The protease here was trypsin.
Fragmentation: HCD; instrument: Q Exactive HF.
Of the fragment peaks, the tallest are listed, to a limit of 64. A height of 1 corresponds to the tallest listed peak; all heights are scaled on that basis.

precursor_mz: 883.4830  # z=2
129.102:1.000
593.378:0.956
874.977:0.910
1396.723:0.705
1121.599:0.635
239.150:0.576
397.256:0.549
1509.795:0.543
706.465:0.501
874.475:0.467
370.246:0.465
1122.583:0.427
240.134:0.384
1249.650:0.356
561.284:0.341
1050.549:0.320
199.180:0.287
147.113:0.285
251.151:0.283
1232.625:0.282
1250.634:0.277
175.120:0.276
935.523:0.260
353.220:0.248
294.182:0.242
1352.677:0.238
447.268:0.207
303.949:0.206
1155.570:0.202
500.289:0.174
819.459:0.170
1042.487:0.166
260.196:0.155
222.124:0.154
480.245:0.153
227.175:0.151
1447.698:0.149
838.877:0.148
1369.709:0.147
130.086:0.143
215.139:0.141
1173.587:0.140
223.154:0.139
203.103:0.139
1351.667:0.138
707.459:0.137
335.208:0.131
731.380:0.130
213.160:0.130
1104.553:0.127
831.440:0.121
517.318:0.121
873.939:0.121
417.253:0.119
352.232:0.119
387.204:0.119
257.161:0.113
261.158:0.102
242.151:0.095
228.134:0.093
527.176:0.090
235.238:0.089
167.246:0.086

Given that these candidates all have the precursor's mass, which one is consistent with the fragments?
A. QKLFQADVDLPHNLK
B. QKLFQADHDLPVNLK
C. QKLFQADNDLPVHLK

Option C. The b and y ion matches total 13 for A, 13 for B and 18 for C.

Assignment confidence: 99%
Assigned peaks: 129.102 -> y1-H2O | 130.086 -> y1-NH3 | 147.113 -> y1 | 223.154 -> HL-CO internal | 239.150 -> b2-H2O | 240.134 -> b2-NH3 | 251.151 -> HL internal | 257.161 -> b2 | 260.196 -> y2 | 261.158 -> LF internal | 352.232 -> b3-H2O | 353.220 -> b3-NH3 | 370.246 -> b3 | 397.256 -> y3 | 447.268 -> LPVH internal | 500.289 -> b4-NH3 | 517.318 -> b4 | 593.378 -> y5 | 706.465 -> y6 | 819.459 -> y14++ | 831.440 -> b7 | 874.475 -> parent-H2O++ | 874.977 -> parent-NH3++ | 935.523 -> y8 | 1042.487 -> b9-H2O | 1050.549 -> y9 | 1104.553 -> y10-NH3 | 1121.599 -> y10 | 1155.570 -> b10-H2O | 1173.587 -> b10 | 1232.625 -> y11-NH3 | 1249.650 -> y11 | 1352.677 -> b12-NH3 | 1369.709 -> b12 | 1396.723 -> y12 | 1509.795 -> y13